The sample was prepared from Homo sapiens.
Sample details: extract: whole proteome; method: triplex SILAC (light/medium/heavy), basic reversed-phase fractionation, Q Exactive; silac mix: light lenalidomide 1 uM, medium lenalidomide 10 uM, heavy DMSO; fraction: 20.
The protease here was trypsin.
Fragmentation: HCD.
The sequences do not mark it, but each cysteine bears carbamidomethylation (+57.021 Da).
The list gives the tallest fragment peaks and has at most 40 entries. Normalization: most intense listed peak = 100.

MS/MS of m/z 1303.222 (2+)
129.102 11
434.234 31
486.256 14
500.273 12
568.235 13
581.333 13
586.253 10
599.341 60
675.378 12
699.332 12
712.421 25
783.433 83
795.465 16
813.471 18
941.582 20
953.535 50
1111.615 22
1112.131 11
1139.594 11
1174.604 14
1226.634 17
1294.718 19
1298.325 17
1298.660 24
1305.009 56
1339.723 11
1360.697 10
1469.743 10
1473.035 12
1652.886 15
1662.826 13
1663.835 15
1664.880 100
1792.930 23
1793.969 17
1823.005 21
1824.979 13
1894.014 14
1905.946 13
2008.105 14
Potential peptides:
- VLGDTLLTKPVEISADGLPSPNQLK [high, 90%]
Calculated mass: 2604.4374 Da; Cleavages seen: 10 of 24; Source protein: 1-phosphatidylinositol 4,5-bisphosphate phosphodiesterase gamma-1 (PLCG1, P19174); Protein's organism: Homo sapiens; Precursor neutral mass: 2604.429 Da; Order taken from the database: V1-T5, P10-E12, A15-D16, G17-L18, P19-K25
Matched peaks: 129.102 [y1-H2O] | 486.256 [b5] | 581.333 [b6-H2O] | 599.341 [b6] | 712.421 [b7] | 783.433 [y7] | 795.465 [b8-H2O] | 813.471 [b8] | 941.582 [b9] | 953.535 [y9] | 1139.594 [y11] | 1226.634 [y12] | 1294.718 [parent-NH3(2+)] | 1339.723 [y13] | 1652.886 [b16] | 1664.880 [y16] | 1823.005 [b18] | 1894.014 [y18]